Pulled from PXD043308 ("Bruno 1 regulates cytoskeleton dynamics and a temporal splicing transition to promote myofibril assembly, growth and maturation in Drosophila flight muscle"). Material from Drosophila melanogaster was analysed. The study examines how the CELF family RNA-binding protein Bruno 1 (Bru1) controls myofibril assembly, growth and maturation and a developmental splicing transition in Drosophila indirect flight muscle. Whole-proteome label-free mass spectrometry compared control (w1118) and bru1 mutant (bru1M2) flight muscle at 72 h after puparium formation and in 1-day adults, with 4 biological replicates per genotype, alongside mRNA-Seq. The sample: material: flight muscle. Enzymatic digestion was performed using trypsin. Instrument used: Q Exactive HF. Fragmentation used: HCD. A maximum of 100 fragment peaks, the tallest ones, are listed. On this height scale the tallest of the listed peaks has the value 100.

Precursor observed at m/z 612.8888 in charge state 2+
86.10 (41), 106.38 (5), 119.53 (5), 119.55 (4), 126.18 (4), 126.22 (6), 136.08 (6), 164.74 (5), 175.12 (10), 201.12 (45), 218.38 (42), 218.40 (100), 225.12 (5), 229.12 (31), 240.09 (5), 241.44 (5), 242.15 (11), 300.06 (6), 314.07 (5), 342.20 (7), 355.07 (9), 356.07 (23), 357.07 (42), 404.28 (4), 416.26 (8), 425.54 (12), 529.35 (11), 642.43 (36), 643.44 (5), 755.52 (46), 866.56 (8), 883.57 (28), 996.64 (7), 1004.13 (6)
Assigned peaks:
| m/z | ion |
|---|---|
| 175.12 | y1 +R |
| 416.26 | y3 +QL |
| 529.35 | y4 +L |
| 642.43 | y5 +L |
| 755.52 | y6 +L |
| 883.57 | y7 +Q |
| 996.64 | y8 +L |
| 229.12 | b2 +DL |
| 342.20 | b3 +L |
| 866.56 | y7-NH3 |
| 201.12 | a2 |
| 242.15 | internal LQ |
| 86.10 | L/I immonium |
Putative peptide: DLLQLLLQLR
Probability: 85%
Lower-ranked matches: DLLQLLIQLR, 10%
Mods: none
Chemical formula: C56H101N15O15
Monoisotopic mass: 1223.7602 Da
Mass error: +2.4 ppm
Bonds covered: 7 of 9